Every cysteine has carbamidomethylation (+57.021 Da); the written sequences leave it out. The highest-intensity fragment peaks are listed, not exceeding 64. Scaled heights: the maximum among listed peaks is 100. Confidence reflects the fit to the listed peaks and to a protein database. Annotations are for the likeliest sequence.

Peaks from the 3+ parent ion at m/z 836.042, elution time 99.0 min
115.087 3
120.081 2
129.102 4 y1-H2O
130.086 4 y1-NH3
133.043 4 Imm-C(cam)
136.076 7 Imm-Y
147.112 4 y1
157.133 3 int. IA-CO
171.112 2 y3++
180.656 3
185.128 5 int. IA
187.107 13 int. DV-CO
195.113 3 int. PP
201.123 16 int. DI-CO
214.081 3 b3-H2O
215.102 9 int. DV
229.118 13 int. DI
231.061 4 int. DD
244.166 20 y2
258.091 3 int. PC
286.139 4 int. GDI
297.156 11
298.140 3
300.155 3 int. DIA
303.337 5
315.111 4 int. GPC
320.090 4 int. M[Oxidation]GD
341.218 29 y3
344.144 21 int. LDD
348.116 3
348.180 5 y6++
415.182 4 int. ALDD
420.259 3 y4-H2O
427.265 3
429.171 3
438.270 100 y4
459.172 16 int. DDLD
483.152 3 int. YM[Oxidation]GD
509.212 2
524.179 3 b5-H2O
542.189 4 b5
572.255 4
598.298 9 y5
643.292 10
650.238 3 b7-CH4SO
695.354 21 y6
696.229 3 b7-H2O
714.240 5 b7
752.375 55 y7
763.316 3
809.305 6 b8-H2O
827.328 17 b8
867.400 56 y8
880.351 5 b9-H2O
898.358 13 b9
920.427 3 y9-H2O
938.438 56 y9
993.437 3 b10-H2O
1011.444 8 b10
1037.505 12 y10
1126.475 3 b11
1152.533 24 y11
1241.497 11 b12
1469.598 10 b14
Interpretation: GSSYM[Oxidation]GDIALDDLDVADGPCPPPK (99%)
Molecular formula: C106H164N26O40S2
Explained intensity: 92%
Bond coverage: 18 of 23
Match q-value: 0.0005
From protein: MAM and LDL-receptor class A domain-containing protein 1 (MALRD1, A0A2B4S394)
Protein positions: 4234-4257
Observed mass: 2505.104 Da
Stretches of unproven order: G1-M5, G6-D7

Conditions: Sampled organism(s): Stylophora pistillata. Experimental condition: material: skeleton (cleaned skeletal powder); treatment: BS3 cross-linking; extract: EDTA-soluble skeletal organic matrix. Digest: trypsin. Analysis was carried out on Q Exactive HF.